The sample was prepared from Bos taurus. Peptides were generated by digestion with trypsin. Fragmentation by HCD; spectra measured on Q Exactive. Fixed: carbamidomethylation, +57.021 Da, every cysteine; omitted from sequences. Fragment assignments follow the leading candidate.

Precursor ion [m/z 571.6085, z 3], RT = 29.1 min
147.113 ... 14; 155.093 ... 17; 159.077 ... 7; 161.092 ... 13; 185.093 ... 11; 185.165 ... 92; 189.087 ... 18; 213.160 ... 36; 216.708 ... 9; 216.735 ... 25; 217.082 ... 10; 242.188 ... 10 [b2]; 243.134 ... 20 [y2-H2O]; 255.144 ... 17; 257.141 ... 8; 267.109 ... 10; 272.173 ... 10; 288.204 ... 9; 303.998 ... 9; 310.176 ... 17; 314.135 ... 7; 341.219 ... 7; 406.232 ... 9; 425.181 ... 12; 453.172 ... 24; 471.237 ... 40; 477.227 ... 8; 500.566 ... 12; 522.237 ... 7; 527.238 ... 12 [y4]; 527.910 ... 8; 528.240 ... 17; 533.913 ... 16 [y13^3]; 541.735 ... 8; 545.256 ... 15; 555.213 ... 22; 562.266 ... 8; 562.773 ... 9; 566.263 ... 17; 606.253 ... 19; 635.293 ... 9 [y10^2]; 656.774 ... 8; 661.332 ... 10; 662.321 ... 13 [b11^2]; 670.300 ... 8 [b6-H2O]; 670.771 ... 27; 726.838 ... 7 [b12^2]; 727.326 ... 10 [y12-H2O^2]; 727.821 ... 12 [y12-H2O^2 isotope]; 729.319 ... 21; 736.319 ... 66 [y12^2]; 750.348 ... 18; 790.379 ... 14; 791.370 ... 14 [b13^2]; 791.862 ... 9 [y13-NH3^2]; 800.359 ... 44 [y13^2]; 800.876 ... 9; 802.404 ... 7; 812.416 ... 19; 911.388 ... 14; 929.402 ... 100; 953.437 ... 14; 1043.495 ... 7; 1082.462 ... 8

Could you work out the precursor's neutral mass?
1711.804 Da, found by subtracting 1.00728 from the m/z and multiplying the difference by 3.

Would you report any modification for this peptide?
No, none to report.

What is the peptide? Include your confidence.
LKSDEDQDRVHEEL (confidence 0.99)